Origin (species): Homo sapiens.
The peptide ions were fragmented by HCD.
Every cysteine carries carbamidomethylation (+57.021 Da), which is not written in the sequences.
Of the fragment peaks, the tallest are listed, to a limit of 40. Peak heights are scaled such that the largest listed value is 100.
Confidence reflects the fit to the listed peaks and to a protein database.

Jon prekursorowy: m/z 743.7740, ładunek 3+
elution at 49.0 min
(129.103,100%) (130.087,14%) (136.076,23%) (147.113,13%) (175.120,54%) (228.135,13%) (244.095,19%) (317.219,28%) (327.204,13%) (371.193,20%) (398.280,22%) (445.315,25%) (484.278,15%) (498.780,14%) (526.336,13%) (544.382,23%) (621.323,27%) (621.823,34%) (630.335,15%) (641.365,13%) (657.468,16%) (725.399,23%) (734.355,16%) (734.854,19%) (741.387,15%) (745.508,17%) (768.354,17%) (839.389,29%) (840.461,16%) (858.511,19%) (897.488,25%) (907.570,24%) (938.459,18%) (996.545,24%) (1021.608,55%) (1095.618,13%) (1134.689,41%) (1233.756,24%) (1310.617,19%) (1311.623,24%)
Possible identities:
* GVKLQDQQVVINYSIVKGLK (firm, 99%)
Mods: none | Measured neutral mass: 2228.300 Da
Labelled peaks: 129.103: a2, 130.087: y1-NH3, 136.076: imm(Y), 147.113: y1, 228.135: internal QV, 244.095: internal QD, 317.219: y3, 327.204: internal QVV, 398.280: b4, 445.315: y4, 498.780: b9++, 526.336: b5, 544.382: y5, 641.365: b6, 657.468: y6, 897.488: b8, 907.570: y8, 996.545: b9, 1021.608: y9, 1095.618: b10, 1134.689: y10, 1233.756: y11